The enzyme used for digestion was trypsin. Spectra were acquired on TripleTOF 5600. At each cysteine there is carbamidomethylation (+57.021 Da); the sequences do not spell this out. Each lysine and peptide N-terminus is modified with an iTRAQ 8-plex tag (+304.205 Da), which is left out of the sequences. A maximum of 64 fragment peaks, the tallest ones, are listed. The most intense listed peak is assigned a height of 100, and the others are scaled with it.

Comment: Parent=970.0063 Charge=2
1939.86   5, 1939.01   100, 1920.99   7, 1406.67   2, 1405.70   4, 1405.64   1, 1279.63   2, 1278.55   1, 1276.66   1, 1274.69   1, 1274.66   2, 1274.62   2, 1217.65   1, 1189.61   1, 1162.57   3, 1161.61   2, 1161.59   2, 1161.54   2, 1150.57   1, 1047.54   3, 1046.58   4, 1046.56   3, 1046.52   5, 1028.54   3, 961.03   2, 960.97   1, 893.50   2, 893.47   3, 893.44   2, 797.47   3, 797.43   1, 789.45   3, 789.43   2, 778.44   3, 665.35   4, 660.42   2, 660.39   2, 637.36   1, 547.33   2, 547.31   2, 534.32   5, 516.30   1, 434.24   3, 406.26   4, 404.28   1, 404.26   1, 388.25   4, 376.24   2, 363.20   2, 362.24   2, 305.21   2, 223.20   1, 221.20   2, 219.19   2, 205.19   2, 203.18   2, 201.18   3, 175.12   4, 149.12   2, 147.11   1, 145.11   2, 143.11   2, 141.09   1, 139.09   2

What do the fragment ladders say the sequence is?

From precursor m/z 970.0063 and charge 2+, the neutral mass comes to 1937.998 Da.

In the y series, reading runs from the C-terminus and begins at water plus a proton (19.018):
y1 175.12: +156.10 = R
y3 363.20: +188.08 = maybe G + M, or S + T; order not shown
y4 434.24: +71.04 = A
y5 547.33: +113.09 = L/I
y7 789.45: +242.12 = maybe E + L/I, or N + Q; order not shown
y9 1046.56: +257.11 = maybe A + W, or E + Q; order not shown
y10 1161.59: +115.03 = D
y11 1274.66: +113.07 = L/I
y12 1405.70: +131.04 = M
What remains between the final y ion and the whole peptide (MH+)? 533.31 = maybe Q + T, after taking off the terminal +304.21; order not shown

b ions in order from the N-terminus, measured from a proton (1.007):
b1 406.26: +405.25 = T with the terminal +304.21
b2 534.32: +128.06 = Q
b3 665.35: +131.03 = M
b4 778.44: +113.09 = L/I
b5 893.47: +115.03 = D
b7 1150.57: +257.10 = maybe A + W, or C(+57.02) + P, or E + Q; order not shown
b8 1279.63: +129.06 = E

Joining the ladders at b 1279.63 and y 547.33: 113.05 = L/I

Reading, N- to C-terminus: TQMLD[gap 257.10]ELLA[gap 188.08]R (unresolved stretches are given as masses). L = Leu or Ile.

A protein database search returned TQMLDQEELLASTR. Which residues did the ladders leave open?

Gap 257.10 -> QE (257.101)
Gap 188.08 -> ST (188.080)
The peptide's calculated mass is 1938.003 Da.

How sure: firm, 99%
Peaks accounted for:
175.12: y1
305.21: cleaved tag
363.20: y3
406.26: b1
434.24: y4
516.30: b2-18
534.32: b2
547.33: y5
637.36: a3
660.39: y6
665.35: b3
778.44: b4
789.45: y7
893.47: b5
1028.54: y9-18
1046.56: y9
1150.57: b7
1161.59: y10
1274.66: y11
1279.63: b8
1405.70: y12
1939.01: prec